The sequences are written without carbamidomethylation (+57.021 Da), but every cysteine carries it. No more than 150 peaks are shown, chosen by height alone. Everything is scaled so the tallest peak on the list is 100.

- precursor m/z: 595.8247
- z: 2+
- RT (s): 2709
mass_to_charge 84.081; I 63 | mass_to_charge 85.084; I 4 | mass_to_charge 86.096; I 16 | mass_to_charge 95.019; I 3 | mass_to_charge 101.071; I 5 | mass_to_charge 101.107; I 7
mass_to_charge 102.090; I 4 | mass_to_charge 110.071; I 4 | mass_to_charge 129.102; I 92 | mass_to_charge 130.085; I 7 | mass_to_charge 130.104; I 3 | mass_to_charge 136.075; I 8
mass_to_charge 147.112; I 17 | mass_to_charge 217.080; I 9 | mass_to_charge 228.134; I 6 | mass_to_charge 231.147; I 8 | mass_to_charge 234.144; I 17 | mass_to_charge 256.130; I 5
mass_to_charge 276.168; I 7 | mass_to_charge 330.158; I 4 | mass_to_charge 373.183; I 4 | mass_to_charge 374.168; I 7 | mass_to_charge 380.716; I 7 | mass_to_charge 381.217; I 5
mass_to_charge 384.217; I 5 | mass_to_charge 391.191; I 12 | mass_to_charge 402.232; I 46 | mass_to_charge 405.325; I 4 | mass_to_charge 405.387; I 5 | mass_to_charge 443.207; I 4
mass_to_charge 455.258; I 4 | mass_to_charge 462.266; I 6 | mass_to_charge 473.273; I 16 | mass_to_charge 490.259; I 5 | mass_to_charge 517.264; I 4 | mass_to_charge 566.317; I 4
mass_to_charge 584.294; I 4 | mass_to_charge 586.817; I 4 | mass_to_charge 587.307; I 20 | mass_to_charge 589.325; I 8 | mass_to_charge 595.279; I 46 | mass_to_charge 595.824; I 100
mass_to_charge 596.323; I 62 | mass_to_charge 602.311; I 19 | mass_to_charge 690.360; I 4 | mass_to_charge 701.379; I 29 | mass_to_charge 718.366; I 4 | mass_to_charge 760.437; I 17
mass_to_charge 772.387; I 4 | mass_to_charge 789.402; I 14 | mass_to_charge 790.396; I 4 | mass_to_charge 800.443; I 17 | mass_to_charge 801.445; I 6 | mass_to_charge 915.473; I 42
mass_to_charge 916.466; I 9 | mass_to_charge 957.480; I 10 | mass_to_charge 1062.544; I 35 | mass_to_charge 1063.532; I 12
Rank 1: KSEKSTGAAPSK (prob. 85%); else KSEKSTGAPASK (prob. 15%)
The order of two neighbouring residues is in doubt.
Monoisotopic mass: 1189.6303 Da; Explained intensity: 60%; Bond coverage: 6 of 11; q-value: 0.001; Observed mass: 1189.635 Da; Stretches of unproven order: S2-K4, S5-G7, A9-P10
Explained peaks under the best match:
prec(2+): 595.824
y1-18: 129.102
imm K-17: 84.081
prec(2+) isotope: 596.323
y4: 402.232
y11: 1062.544
prec-17(2+): 587.307
y1: 147.112
y2: 234.144
b4: 473.273
b8: 789.402
b10: 957.480
a1: 101.107
y1-17: 130.085
y4-18: 384.217
int. APS: 256.130
prec-18(2+): 586.817
b8-17: 772.387
imm K-17 isotope: 85.084
b4-18: 455.258
b7: 718.366
y1-18 isotope: 130.104

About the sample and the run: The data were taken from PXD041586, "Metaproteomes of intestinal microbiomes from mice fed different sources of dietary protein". Recorded for this sample: strain: C57BL/6J; material: feces; treatment: 20% casein protein diet. The protein sample was treated with trypsin for digestion. Which instrument and fragmentation? Q Exactive HF and HCD.